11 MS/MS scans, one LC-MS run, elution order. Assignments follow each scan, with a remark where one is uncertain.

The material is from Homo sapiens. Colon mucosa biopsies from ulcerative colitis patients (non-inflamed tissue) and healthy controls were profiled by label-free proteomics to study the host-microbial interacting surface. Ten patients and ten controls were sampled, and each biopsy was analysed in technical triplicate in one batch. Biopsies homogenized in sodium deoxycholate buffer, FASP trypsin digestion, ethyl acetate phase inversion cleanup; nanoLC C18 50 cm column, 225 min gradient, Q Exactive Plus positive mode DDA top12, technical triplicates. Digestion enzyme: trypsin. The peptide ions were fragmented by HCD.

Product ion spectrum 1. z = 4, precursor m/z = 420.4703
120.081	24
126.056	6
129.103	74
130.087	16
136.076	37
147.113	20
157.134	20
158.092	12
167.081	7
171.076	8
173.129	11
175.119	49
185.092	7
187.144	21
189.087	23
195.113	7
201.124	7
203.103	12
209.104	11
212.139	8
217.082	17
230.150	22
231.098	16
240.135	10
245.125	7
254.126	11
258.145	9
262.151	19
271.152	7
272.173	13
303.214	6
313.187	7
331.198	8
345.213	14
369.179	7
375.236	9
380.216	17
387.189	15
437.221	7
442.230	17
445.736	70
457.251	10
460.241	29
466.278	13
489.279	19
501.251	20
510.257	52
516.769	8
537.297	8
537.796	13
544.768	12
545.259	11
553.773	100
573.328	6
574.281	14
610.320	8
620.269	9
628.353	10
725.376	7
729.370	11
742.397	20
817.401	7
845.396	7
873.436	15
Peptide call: TKTEISEMNRNISR
Est. probability: 0.99
Species: Homo sapiens
Fragment assignments:
ion	m/z
y1	175.119
y2	262.151
y3	375.236
y4	489.279
y6++	380.216
y7++	445.736
y8++	510.257
y9++	553.773
y10++	610.320
b2	230.150
b3	331.198
b4	460.241
b5	573.328
y1-NH3	158.092
y2-NH3	245.125
y5-NH3	628.353
y6-NH3	742.397
y7-NH3	873.436
y7-NH3++	437.221
y8-H2O++	501.251
y9-H2O++	544.768
y9-NH3++	545.259
b2-H2O	212.139
b3-H2O	313.187
b4-H2O	442.230
internal IS-CO	173.129
internal SE-CO	189.087
internal IS	201.124
internal TE-CO	203.103
internal SE	217.082
internal TE	231.098
internal NR	271.152

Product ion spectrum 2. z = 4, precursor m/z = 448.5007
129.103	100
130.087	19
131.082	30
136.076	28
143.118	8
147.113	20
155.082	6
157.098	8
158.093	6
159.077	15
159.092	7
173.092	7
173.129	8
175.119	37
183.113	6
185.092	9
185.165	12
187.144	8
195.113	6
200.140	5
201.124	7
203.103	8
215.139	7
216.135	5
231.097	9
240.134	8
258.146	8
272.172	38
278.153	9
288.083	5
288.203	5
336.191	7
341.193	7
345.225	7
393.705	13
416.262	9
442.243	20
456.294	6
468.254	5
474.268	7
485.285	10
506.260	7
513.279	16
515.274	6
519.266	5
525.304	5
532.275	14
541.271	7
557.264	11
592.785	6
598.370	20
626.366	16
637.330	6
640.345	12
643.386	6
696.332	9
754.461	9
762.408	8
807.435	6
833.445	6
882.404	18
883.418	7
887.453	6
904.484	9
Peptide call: AVRDALKTEFKANAEK
Est. probability: 0.90
Species: Homo sapiens
Fragment assignments:
ion	m/z
y1	147.113
y5	532.275
y7	807.435
y9++	519.266
b4	442.243
b5	513.279
b6	626.366
b7	754.461
y1-H2O	129.103
y1-NH3	130.087
y2-H2O	258.146
a2	143.118
a5	485.285
a6	598.370

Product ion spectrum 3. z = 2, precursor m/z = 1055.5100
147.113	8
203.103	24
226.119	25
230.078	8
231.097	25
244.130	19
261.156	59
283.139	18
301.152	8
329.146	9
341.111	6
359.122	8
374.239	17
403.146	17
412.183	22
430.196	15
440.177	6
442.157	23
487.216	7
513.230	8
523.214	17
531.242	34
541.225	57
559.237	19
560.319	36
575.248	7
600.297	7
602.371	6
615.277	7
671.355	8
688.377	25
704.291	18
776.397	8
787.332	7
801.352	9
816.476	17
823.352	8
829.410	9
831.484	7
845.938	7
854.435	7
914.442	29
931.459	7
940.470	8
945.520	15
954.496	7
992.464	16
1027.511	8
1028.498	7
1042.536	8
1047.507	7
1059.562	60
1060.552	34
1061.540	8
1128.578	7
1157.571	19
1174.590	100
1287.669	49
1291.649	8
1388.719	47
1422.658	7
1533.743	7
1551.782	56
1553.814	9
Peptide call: TEGDGVYTLN[Deamidated]NEKQWINK
Est. probability: 0.85
Could also be: TEGDGVYTLNN[Deamidated]EKQWINK (0.15)
Species: Homo sapiens
Fragment assignments (first sequence):
ion	m/z
y1	147.113
y2	261.156
y3	374.239
y4	560.319
y5	688.377
y6	816.476
y7	945.520
y8	1059.562
y9	1174.590
y10	1287.669
y11	1388.719
y12	1551.782
y12++	776.397
y14++	854.435
y16++	940.470
b2	231.097
b4	403.146
b6	559.237
b8	823.352
b13	1422.658
y2-NH3	244.130
y5-NH3	671.355
y8-NH3	1042.536
y9-NH3	1157.571
y14-NH3++	845.938
y16-H2O++	931.459
b5-H2O	442.157
b6-H2O	541.225
b7-H2O	704.291
a2	203.103
a6	531.242
internal N[Deamidated]N	230.078
internal GDGV	329.146
internal N[Deamidated]NE-H2O	341.111
internal N[Deamidated]NE	359.122
internal N[Deamidated]NEK	487.216

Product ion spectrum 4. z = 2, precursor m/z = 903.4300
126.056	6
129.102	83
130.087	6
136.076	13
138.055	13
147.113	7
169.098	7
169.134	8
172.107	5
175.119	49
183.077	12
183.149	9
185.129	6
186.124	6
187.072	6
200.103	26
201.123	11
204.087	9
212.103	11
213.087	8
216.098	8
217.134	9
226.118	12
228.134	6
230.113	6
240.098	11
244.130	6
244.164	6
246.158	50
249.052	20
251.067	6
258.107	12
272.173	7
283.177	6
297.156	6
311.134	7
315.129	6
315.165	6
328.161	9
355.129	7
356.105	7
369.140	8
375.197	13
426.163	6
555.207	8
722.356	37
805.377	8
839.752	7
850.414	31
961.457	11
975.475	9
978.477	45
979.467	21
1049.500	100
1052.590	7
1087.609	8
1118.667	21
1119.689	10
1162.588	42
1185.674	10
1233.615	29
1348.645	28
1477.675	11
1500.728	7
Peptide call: AQQEDALAQQAFEEAR at M+1
Est. probability: 0.90
Species: Homo sapiens
Fragment assignments:
ion	m/z
y1	175.119
y2	246.158
y3	375.197
y6	722.356
y7	850.414
y8	978.477
y9	1049.500
y10	1162.588
y11	1233.615
y12	1348.645
y13	1477.675
b2	200.103
b3	328.161
b2-NH3	183.077
b3-NH3	311.134
b5-NH3	555.207
a2	172.107
internal AL	185.129
internal DA	187.072
internal QE-CO	230.113
internal QE-H2O	240.098
internal QE	258.107

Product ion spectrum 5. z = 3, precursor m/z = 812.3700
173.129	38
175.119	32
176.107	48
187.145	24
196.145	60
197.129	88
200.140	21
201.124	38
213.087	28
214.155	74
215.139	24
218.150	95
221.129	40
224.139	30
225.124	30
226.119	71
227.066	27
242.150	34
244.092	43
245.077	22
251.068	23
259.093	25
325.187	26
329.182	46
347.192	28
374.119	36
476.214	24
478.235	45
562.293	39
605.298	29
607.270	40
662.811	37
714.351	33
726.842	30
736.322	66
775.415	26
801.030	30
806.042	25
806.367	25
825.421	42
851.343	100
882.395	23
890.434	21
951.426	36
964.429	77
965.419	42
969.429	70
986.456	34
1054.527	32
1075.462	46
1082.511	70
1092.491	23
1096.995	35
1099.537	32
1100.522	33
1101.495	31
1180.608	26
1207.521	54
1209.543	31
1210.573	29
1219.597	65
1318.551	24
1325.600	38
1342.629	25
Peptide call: QLEEERNSLQDQLDEEMEAK at M+1
Est. probability: 0.85
Species: Homo sapiens
Fragment assignments:
ion	m/z
y2	218.150
y3	347.192
y4	478.235
y5	607.270
y6	736.322
y7	851.343
y8	964.429
y9	1092.491
y10	1207.521
y18++	1096.995
b2	242.150
b8	986.456
b9	1099.537
b11	1342.629
y2-H2O	200.140
y2-NH3	201.124
y3-H2O	329.182
y9-NH3	1075.462
y11-NH3	1318.551
b2-H2O	224.139
b2-NH3	225.124
b7-NH3	882.395
b8-NH3	969.429
b9-NH3	1082.511
b10-NH3	1210.573
b10-H2O++	605.298
b11-NH3	1325.600
b11-H2O++	662.811
b12-H2O++	726.842
a2	214.155
prec-H2O+++	806.042
prec-NH3+++	806.367
internal DE-H2O	227.066
internal QD	244.092
internal DE	245.077
internal EE	259.093
internal DEE	374.119

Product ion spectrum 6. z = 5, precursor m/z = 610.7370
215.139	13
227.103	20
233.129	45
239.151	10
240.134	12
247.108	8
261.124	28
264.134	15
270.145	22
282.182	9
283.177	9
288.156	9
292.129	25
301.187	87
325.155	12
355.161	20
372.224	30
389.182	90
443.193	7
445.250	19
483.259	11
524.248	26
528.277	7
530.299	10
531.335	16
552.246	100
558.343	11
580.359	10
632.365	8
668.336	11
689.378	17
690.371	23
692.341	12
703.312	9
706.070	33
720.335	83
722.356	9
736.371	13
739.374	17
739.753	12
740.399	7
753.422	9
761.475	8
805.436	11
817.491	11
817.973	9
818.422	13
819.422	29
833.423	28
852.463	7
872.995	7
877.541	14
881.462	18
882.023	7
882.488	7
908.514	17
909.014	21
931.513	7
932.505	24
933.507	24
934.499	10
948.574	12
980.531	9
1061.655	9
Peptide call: PYQYPALTPEQKKELSDIAHRIVAPGK
Est. probability: 0.99
Species: Homo sapiens
Fragment assignments:
ion	m/z
y3	301.187
y4	372.224
y8	877.541
y9	948.574
y10	1061.655
y10++	531.335
y12++	632.365
y14++	753.422
y19+++	706.070
y20+++	739.753
b2	261.124
b3	389.182
b4	552.246
b6	720.335
b7	833.423
y3-H2O	283.177
y16-NH3++	872.995
b6-NH3	703.312
a2	233.129
a4	524.248
a6	692.341
internal LT	215.139
internal PE	227.103
internal YQ-CO	264.134
internal PAL	282.182
internal YQ	292.129
internal PEQ	355.161
internal PEQK	483.259
internal PEQKKE	740.399

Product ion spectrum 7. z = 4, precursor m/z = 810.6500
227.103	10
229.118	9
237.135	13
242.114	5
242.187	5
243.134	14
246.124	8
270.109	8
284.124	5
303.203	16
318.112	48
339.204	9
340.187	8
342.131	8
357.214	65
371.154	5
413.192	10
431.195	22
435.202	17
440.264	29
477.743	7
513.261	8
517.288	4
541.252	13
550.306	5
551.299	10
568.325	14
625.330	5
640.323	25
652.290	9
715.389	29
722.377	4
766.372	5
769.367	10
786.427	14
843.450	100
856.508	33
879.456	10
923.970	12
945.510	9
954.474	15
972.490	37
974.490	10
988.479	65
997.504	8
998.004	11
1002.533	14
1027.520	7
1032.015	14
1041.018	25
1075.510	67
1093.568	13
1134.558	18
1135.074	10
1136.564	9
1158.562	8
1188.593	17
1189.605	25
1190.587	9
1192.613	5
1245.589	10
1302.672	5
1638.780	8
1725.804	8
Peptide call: KLDPGSEETQTLVREYFSWEGAFQHVGK at M+1
Est. probability: 0.90
Species: Homo sapiens
Fragment assignments:
ion	m/z
y3	303.203
y4	440.264
y5	568.325
y6	715.389
y7	786.427
y8	843.450
y9	972.490
y10	1158.562
y11	1245.589
b2	242.187
b3	357.214
b16++	923.970
b17++	997.504
b18++	1041.018
y5-NH3	551.299
y9-H2O	954.474
y9-H2O++	477.743
y13-H2O++	769.367
b3-H2O	339.204
b3-NH3	340.187
b17-H2O++	988.479
b18-H2O++	1032.015
internal LD	229.118
internal HV	237.135
internal PGS	242.114
internal DPG	270.109
internal PGSE	371.154
internal FQH	413.192
b17++ 13C	998.004

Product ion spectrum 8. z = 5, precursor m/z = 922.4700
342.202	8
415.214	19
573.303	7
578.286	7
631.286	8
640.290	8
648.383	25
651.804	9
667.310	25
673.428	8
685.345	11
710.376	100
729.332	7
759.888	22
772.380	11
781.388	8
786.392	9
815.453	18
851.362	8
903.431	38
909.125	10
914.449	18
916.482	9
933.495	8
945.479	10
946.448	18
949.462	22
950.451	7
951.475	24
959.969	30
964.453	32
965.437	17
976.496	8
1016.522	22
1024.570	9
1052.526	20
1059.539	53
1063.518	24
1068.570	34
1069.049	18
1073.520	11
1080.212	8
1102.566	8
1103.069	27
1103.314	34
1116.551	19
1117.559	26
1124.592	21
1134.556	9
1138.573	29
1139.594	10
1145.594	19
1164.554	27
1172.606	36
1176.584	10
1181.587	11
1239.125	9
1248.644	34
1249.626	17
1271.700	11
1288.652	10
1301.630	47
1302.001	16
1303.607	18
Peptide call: SIVDYKPNLDLLEQ[Deamidated]QHQLIQEALIFDNKHTNYTMEHIR
Est. probability: 0.25
Could also be: SIVDYKPNLDLLEQQ[Deamidated]HQLIQEALIFDNKHTNYTMEHIR (0.20); SIVDYKPNLDLLEQQHQ[Deamidated]LIQEALIFDNKHTNYTMEHIR (0.20); SIVDYKPNLDLLEQQHQLIQ[Deamidated]EALIFDNKHTNYTMEHIR (0.15)
Fragment assignments (first sequence):
ion	m/z
y5	685.345
y6	786.392
y7	949.462
y8	1063.518
y9	1164.554
y10	1301.630
y12++	772.380
y14++	903.431
y15++	959.969
y16++	1016.522
y18++	1116.551
y27+++	1117.559
b4	415.214
b5	578.286
b10	1145.594
b10++	573.303
b18++	1068.570
y15-NH3++	951.475
b18-H2O++	1059.539
internal LDL	342.202

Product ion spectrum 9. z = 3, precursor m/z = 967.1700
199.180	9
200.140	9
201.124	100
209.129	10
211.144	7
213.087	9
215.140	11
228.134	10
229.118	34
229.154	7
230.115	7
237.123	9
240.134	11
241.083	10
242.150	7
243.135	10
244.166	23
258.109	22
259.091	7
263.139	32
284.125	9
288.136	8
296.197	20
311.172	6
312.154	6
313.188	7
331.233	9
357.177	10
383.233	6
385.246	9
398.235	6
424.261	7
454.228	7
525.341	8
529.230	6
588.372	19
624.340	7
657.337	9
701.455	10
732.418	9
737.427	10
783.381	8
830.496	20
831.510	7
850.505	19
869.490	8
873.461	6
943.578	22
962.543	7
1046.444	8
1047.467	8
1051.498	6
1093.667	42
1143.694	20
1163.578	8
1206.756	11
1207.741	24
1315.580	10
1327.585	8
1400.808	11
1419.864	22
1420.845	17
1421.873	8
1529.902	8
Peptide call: DIQENDEEAVQVKEQSILELGSLLAK at M+1
Est. probability: 0.65
Could also be: DIQEN[Deamidated]DEEAVQVKEQSILELGSLLAK (0.10); DIQENDEEAVQ[Deamidated]VKEQSILELGSLLAK (0.10)
Species: Homo sapiens
Fragment assignments (first sequence):
ion	m/z
y3	331.233
y6	588.372
y7	701.455
y8	830.496
y9	943.578
y11	1143.694
y13	1400.808
b2	229.118
b3	357.177
y2-H2O	200.140
a2	201.124
internal SLLA	385.246

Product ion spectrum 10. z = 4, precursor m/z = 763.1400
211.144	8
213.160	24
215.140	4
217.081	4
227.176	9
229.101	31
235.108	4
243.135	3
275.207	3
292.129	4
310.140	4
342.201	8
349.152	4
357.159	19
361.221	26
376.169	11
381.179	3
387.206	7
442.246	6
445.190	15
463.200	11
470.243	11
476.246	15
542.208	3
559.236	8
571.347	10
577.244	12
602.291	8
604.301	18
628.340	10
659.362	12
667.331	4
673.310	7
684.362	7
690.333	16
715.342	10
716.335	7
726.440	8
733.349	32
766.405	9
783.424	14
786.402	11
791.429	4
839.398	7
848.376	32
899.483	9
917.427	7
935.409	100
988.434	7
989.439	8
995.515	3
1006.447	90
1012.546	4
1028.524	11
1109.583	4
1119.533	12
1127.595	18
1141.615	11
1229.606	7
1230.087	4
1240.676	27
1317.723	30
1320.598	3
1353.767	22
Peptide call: VLELDNVKSEIIPMFSNLASDEQDSVR at M+1
Est. probability: 0.90
Species: Homo sapiens
Fragment assignments:
ion	m/z
y3	361.221
y4	476.246
y5	604.301
y6	733.349
y7	848.376
y8	935.409
y9	1006.447
y10	1119.533
y12	1320.598
b2	213.160
b3	342.201
b6	684.362
b7	783.424
b10	1127.595
b11	1240.676
b12	1353.767
b14++	791.429
y6-H2O	715.342
y9-H2O	988.434
b6-NH3	667.331
b7-NH3	766.405
b10-H2O	1109.583
b16-H2O++	899.483
internal IP	211.144
internal LE-CO	215.140
internal SE	217.081
internal II	227.176
internal PM	229.101
internal FS	235.108
internal LE	243.135
internal FSN	349.152
internal PMF	376.169
internal PMFS	463.200
internal PMFSN	577.244
internal PMFSNL	690.333
y9-H2O 13C	989.439

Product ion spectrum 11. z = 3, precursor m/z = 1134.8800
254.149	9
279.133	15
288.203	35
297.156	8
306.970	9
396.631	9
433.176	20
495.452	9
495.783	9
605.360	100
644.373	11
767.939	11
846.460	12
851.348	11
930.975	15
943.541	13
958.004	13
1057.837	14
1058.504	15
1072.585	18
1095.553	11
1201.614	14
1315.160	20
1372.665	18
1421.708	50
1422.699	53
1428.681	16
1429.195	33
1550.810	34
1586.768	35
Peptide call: MVSDINN[Deamidated]GWQHLEQAEKGYEEWLLNEIR
Est. probability: 0.35
Could also be: MVSDINNGWQ[Deamidated]HLEQAEKGYEEWLLNEIR (0.25); MVSDINNGWQHLEQ[Deamidated]AEKGYEEWLLNEIR (0.20); MVSDIN[Deamidated]NGWQHLEQAEKGYEEWLLNEIR (0.05)
Species: Homo sapiens
Fragment assignments (first sequence):
ion	m/z
y2	288.203
y5	644.373
y7	943.541
y8	1072.585
y9	1201.614
y11	1421.708
y23++	1429.195
y26++	1586.768
b4	433.176
y15-NH3++	930.975
y11 13C	1422.699